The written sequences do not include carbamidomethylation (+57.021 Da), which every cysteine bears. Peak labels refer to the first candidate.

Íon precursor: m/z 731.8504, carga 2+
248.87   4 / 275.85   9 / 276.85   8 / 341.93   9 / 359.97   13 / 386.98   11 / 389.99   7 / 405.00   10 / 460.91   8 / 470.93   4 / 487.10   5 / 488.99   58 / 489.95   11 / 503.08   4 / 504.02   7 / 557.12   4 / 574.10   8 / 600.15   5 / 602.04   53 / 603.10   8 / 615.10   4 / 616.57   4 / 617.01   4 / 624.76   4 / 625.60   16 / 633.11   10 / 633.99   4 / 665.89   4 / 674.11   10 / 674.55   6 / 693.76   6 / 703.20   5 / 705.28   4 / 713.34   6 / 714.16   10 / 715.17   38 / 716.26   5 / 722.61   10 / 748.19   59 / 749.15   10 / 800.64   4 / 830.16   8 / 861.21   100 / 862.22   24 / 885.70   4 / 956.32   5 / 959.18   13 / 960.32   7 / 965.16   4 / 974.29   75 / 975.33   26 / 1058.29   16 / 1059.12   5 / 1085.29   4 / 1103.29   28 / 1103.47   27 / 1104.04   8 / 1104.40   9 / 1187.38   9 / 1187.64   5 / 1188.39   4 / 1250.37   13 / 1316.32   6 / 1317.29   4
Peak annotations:
275.85	y2
405.00	y3
504.02	y4
633.11	y5
748.19	y6
861.21	y7
974.29	y8
1103.29	y9
1250.37	y10
625.60	y10 2+
674.11	y11 2+
359.97	b3
488.99	b4
602.04	b5
715.17	b6
830.16	b7
959.18	b8
1058.29	b9
1187.38	b10
1316.32	b11
386.98	y3-H2O
487.10	y4-NH3
615.10	y5-H2O
956.32	y8-H2O
1085.29	y9-H2O
341.93	b3-H2O
470.93	b4-H2O
460.91	a4
574.10	a5
722.61	prec-H2O 2+
489.95	b4 iso1
603.10	b5 iso1
633.99	y5 iso1
716.26	b6 iso1
749.15	y6 iso1
862.22	y7 iso1
960.32	b8 iso1
975.33	y8 iso1
1059.12	b9 iso1
1317.29	b11 iso1
Proposed peptide: DPFEILDEVEEK
Confidence: 99%
Modified residues: none
Molecular formula: C65H99N13O25
Monoisotopic mass: 1461.6875 Da
Intensity explained: 83%
Backbone bonds with an ion: 11 of 11
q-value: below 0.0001
Measured neutral mass: 1461.686 Da
Residues whose order the peaks leave open: none

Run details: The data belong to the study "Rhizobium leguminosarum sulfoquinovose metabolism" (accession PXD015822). The sample material stems from Rhizobium cf. leguminosarum. Protein cleavage by trypsin. Acquisition details: instrument LTQ Orbitrap Elite, fragmentation CID. Fragment tolerance: 0.5 m/z.